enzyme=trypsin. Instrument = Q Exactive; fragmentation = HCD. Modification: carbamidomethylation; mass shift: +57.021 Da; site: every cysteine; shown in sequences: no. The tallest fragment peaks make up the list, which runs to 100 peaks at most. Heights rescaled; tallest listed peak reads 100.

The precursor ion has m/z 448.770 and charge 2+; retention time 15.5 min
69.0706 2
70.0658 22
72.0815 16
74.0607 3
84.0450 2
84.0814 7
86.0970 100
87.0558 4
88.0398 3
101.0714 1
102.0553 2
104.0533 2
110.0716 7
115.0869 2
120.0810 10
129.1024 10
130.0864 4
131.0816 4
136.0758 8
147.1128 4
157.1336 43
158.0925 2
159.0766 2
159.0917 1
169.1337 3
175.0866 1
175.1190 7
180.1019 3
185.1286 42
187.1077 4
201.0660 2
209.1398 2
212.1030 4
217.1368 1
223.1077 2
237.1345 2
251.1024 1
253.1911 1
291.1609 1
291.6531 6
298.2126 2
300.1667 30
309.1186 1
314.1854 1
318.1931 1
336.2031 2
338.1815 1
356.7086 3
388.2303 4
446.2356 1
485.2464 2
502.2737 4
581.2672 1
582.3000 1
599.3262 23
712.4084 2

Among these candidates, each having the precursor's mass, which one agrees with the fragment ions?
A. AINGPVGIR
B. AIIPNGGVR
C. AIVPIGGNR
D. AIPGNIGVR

(B)

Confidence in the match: 0.99
Peak assignments: Imm-P (70.07), Imm-V (72.08), Imm-L/I (86.10), Imm-N (87.06), a2 (157.13), y1-NH3 (158.09), y1 (175.12), b2 (185.13), int PN (212.10), y6-NH3²⁺ (291.65), b3 (298.21), y6²⁺ (300.17), y3-NH3 (314.19), y7²⁺ (356.71), y4 (388.23), y5-NH3 (485.25), y5 (502.27), y6-NH3 (582.30), y6 (599.33), y7 (712.41)